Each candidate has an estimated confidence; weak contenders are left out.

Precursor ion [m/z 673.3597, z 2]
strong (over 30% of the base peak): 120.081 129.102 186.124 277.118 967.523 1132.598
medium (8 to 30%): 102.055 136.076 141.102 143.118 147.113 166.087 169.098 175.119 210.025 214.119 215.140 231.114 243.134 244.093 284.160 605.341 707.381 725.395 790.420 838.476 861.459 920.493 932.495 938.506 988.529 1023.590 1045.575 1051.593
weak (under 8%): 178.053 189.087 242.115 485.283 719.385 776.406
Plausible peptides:
#1 NVPVRDGVTIEF, probability 0.70
Labelled peaks: 102.055 is E immonium, 120.081 is F immonium, 166.087 is y_1, 186.124 is a_2, 214.119 is b_2, 215.140 is internal TI, 243.134 is internal IE, 277.118 is y_2-H2O, 920.493 is b_9-H2O, 938.506 is b_9, 1023.590 is a_10, 1051.593 is b_10, 1132.598 is y_10

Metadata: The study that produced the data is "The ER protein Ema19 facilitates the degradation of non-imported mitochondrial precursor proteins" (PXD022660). The study covers Chlamydomonas reinhardtii and Saccharomyces cerevisiae. Recorded for this sample: material: cell lysate; medium: full medium with 2% glucose; extract: GFP-Trap co-immunoprecipitation, on-bead tryptic digest. Cleavage enzyme: trypsin. Run on Q Exactive HF. Where isotope peaks gave a fragment's charge, it was converted to its singly charged m/z.